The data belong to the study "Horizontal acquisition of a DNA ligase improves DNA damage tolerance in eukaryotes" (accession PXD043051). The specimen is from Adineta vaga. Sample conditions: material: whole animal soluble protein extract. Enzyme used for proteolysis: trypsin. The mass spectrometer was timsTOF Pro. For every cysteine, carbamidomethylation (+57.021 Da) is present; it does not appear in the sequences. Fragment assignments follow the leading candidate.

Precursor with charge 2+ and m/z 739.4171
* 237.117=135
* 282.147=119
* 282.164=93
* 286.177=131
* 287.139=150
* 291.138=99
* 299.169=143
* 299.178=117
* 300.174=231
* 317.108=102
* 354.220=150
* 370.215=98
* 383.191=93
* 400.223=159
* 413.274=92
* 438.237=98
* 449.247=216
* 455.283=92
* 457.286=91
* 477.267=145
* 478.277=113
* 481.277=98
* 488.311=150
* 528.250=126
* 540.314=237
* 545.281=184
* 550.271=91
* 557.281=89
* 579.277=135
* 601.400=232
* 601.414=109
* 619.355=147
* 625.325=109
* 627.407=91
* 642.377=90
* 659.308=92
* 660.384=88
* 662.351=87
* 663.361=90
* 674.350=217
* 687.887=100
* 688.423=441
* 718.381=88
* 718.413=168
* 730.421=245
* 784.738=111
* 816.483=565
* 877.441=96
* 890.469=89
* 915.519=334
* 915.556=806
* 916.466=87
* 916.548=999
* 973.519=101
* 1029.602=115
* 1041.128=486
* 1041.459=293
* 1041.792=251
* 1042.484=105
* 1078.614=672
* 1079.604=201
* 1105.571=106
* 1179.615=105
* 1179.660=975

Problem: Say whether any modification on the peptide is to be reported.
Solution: No, none to report.

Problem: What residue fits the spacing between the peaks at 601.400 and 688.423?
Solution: The observed gap, 87.023, agrees with the residue mass of serine (S), 87.032.

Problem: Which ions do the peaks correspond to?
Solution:
282.147,b3-17
286.177,int. AIT
299.169,b3
383.191,b4-17
400.223,b4
477.267,int. ITYV
488.311,y4
601.400,y5
662.351,b6
688.423,y6
730.421,prec-18^2+
816.483,y7
877.441,b8
915.556,y8
1078.614,y9
1179.660,y10

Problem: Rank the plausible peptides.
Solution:
#1 NAITYVQSLLDLK (99%)